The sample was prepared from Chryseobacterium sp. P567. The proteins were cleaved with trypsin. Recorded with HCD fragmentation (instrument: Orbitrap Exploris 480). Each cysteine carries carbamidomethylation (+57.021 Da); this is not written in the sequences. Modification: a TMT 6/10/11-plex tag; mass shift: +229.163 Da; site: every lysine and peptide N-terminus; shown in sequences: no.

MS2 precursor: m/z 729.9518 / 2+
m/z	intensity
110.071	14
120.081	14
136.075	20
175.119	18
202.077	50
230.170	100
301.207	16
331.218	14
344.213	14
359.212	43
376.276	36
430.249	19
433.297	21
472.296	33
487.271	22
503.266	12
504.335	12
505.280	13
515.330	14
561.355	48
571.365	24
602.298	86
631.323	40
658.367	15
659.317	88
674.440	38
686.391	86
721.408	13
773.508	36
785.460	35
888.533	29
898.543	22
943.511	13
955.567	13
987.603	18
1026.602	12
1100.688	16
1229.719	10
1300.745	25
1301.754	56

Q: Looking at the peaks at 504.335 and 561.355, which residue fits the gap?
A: The spacing comes out at 57.020. That corresponds to glycine (G), residue mass 57.021.

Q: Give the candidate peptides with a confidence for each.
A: ELVDVLGAGK (prob. 99%)

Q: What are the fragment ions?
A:
230.170	whole tag
686.391	b4
561.355	y4
359.212	b1
674.440	y5
773.508	y6
376.276	y1
785.460	b5
472.296	b2
888.533	y7
571.365	b3
898.543	b6
433.297	y2
987.603	y8
1100.688	y9
331.218	a1
955.567	b7
1026.602	b8
504.335	y3

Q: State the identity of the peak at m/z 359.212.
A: The peak at m/z 359.212 is b1: the first residue (E), charge 1+.

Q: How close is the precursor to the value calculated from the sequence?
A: Computed m/z 729.9502, giving +2.1 ppm error.